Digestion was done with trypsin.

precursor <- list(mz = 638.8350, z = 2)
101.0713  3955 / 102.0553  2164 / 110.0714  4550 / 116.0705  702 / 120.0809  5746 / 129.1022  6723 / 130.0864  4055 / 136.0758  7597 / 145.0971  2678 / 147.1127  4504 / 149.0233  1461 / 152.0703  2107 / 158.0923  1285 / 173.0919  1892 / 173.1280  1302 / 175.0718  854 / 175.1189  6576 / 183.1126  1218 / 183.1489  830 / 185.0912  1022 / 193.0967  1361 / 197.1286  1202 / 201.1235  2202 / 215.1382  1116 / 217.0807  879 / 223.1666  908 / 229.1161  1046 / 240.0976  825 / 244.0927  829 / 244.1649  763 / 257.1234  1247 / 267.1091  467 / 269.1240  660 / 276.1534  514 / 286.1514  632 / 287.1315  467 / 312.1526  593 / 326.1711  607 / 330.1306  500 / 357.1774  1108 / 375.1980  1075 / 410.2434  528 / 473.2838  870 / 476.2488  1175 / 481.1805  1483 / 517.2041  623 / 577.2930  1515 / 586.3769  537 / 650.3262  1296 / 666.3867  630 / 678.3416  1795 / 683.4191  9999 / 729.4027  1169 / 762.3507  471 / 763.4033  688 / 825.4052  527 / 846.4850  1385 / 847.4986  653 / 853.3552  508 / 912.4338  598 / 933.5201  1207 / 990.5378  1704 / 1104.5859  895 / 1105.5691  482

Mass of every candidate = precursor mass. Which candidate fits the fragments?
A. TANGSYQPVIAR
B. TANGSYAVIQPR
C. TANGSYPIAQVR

C
Ion types: b and y; matched: 8 for A, 8 for B and 10 for C.

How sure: 0.99
Marked peaks:
101.07,immonium Q
136.08,immonium Y
145.10,a2
158.09,y1-NH3
173.09,b2
175.12,y1
269.12,b3-H2O
287.13,b3
410.24,internal-PIAQ
473.28,y4
586.38,y5
666.39,y6-NH3
683.42,y6
846.49,y7
933.52,y8
990.54,y9
1104.59,y10